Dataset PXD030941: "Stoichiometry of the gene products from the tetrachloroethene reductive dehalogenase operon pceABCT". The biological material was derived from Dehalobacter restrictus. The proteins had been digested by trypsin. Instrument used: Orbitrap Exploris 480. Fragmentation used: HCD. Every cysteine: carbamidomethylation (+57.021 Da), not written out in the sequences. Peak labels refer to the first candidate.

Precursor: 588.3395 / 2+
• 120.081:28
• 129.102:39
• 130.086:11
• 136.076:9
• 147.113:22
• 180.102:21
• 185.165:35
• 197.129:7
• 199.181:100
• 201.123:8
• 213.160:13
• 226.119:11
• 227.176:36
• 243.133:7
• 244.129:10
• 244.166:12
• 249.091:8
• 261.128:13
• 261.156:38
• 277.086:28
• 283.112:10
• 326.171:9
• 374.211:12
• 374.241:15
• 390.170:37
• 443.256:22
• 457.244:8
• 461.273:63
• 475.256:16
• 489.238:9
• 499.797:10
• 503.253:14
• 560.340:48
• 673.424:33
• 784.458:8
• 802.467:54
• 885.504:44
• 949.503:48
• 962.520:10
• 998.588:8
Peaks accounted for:
* 147.113 = y1
* 261.156 = y2
* 374.241 = y3
* 461.273 = y4
* 560.340 = y5
* 673.424 = y6
* 802.467 = y7
* 949.503 = y8
* 475.256 = y8^2
* 227.176 = b2
* 374.211 = b3
* 503.253 = b4
* 129.102 = y1-18
* 130.086 = y1-17
* 244.129 = y2-17
* 784.458 = y7-18
* 885.504 = y8-64
* 443.256 = y8-64^2
* 998.588 = y9-64
* 199.181 = a2
* 185.165 = int. LV-28
* 201.123 = int. SL
* 213.160 = int. LV
* 243.133 = int. EL
* 249.091 = int. M(ox)E-28
* 261.128 = int. LM(ox)
* 277.086 = int. M(ox)E
* 390.170 = int. LM(ox)E
* 489.238 = int. M(ox)ELV
Top candidate: LLM(ox)ELVSLNK - 0.99
Chemical formula: C52H94N12O16S; Theoretical neutral mass: 1174.6631 Da; Explained intensity: 86%; Backbone bonds with an ion: 8 of 9; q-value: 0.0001; Protein: 2-hydroxyacyl-CoA dehydratase (GQ588_12615, A0A857DJ96); Position in protein: 174-183; Precursor neutral mass: 1174.664 Da; Order taken from the database: none